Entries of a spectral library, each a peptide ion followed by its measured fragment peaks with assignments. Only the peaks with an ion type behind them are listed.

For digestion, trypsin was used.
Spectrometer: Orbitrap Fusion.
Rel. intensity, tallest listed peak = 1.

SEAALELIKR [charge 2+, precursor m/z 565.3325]
(175.118, 0.31) y1+ / (189.087, 0.53) a2+ / (215.138, 0.05) int(LE-CO) / (217.081, 1.00) b2+ / (243.133, 0.07) int(LE) / (270.108, 0.07) b3-H2O+ / (288.119, 0.82) b3+ / (303.214, 0.11) y2+
(341.146, 0.09) b4-H2O+ / (359.156, 0.44) b4+ / (386.258, 0.16) y6++ / (416.298, 0.22) y3+ / (421.776, 0.25) y7++ / (444.245, 0.06) a5+ / (454.226, 0.08) b5-H2O+ / (457.295, 0.95) y8++
(472.238, 0.12) b5+ / (512.813, 0.08) y9-H2O++ / (521.817, 0.12) y9++ / (529.383, 0.42) y4+ / (556.326, 0.08) prec-H2O++ / (601.286, 0.08) b6+ / (658.424, 0.95) y5+ / (714.367, 0.07) b7+
(771.507, 0.87) y6+ / (842.544, 0.63) y7+ / (913.580, 0.92) y8+
Conf.: 0.99

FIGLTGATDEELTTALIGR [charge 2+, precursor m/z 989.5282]
(171.113, 0.05) int(IG) / (175.118, 0.08) y1+ / (215.137, 0.06) int(LT) / (232.139, 0.42) y2+ / (233.164, 0.43) a2+ / (254.150, 0.07) int(GLT-H2O) / (261.159, 0.28) b2+ / (272.160, 0.13) int(GLT)
(284.198, 0.06) int(IGL) / (318.181, 0.79) b3+ / (345.224, 0.21) y3+ / (403.270, 0.26) a4+ / (431.267, 0.11) b4+ / (458.309, 0.24) y4+ / (487.291, 0.05) y9++ / (504.317, 0.06) a5+
(514.302, 0.09) b5-H2O+ / (529.348, 0.16) y5+ / (532.313, 0.09) b5+ / (630.396, 0.20) y6+ / (642.359, 0.08) b7-H2O+ / (660.373, 0.08) b7+ / (731.442, 0.42) y7+ / (765.399, 0.09) y15-H2O++
(774.407, 0.04) y15++ / (844.524, 0.35) y8+ / (850.447, 0.10) y17-H2O++ / (858.440, 0.05) b9-H2O+ / (859.454, 0.06) y17++ / (876.446, 0.06) b9+ / (915.996, 0.06) y18++ / (973.569, 0.30) y9+
(980.529, 0.09) prec-H2O++ / (981.022, 0.17) prec-NH3++ / (1102.609, 0.37) y10+ / (1134.541, 0.04) b11+ / (1217.638, 0.57) y11+ / (1318.684, 0.91) y12+ / (1371.702, 0.06) y13-H2O+ / (1389.724, 0.31) y13+
(1428.733, 0.09) y14-H2O+ / (1446.742, 1.00) y14+ / (1547.792, 0.93) y15+ / (1717.910, 0.18) y17+
Conf.: 0.99